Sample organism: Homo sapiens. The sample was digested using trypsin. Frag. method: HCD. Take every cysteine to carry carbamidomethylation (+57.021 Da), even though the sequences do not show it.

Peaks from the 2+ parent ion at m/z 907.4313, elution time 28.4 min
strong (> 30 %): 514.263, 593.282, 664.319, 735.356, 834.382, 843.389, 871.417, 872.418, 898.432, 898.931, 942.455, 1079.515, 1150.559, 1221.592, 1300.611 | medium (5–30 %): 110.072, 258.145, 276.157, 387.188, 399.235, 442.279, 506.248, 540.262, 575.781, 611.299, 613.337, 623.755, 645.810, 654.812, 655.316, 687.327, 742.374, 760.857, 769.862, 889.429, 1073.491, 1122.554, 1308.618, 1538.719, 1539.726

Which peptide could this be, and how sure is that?
  RELDVEEAHAASTEEK - 0.99

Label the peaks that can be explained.
110.072 = immonium H, 258.145 = y2-H2O, 276.157 = y2, 387.188 = y3-H2O, 399.235 = b3, 506.248 = y4, 514.263 = b4, 540.262 = b9²⁺, 575.781 = b10²⁺, 593.282 = y5, 611.299 = b11²⁺, 613.337 = b5, 645.810 = b12-H2O²⁺, 654.812 = b12²⁺, 655.316 = b12²⁺ iso1, 664.319 = y6, 735.356 = y7, 742.374 = b6, 760.857 = b14-H2O²⁺, 769.862 = b14²⁺, 834.382 = b15²⁺, 871.417 = b7, 872.418 = y8, 898.432 = precursor-H2O²⁺, 898.931 = precursor-NH3²⁺, 942.455 = b8, 1079.515 = b9, 1122.554 = a10, 1150.559 = b10, 1221.592 = b11, 1300.611 = y12, 1308.618 = b12, 1538.719 = b14, 1539.726 = b14 iso1

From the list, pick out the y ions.
y2, y4, y5, y6, y7, y8 and y12.